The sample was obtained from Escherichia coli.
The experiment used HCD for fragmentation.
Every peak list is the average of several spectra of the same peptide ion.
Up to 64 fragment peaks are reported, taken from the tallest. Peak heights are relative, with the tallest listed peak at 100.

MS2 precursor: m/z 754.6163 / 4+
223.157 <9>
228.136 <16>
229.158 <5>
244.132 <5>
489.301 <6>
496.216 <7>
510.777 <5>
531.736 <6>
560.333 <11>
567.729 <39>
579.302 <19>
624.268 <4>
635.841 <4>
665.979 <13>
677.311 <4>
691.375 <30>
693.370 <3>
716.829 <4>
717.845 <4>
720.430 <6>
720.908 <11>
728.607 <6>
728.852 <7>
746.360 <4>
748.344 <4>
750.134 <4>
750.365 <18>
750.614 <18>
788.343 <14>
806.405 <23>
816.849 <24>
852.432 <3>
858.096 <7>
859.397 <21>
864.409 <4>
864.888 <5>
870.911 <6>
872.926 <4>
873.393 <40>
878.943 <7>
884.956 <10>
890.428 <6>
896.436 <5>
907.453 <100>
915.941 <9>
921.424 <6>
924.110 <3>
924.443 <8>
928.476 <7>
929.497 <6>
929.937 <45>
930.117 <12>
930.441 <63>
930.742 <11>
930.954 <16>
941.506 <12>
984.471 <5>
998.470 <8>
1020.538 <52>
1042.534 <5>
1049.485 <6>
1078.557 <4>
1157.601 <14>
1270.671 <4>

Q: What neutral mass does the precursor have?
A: With 1.00728 as the proton mass, (m/z − 1.00728) × 4 = 3014.436 Da.

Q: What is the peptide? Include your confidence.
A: NLTDYGAFVDLGGVDGLLHITDMAWKR with a potassium ion in place of a proton (+37.956 Da); the site is not settled - confident

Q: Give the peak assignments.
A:
228.136 → b2
489.301 → y3
510.777 → y8^2
560.333 → y4
579.302 → y9^2
635.841 → y10^2
691.375 → y5
720.908 → y12^2
750.134 → precursor-H2O^4
750.365 → precursor-NH3^4
750.614 → precursor-NH3^4 isotope
806.405 → y6
858.096 → y23^3
864.409 → b8-H2O
884.956 → y16^2
890.428 → y7-NH3
896.436 → y24^3
907.453 → y7
930.117 → y25^3
941.506 → y17^2
998.470 → b19^2
1020.538 → y8
1157.601 → y9
1270.671 → y10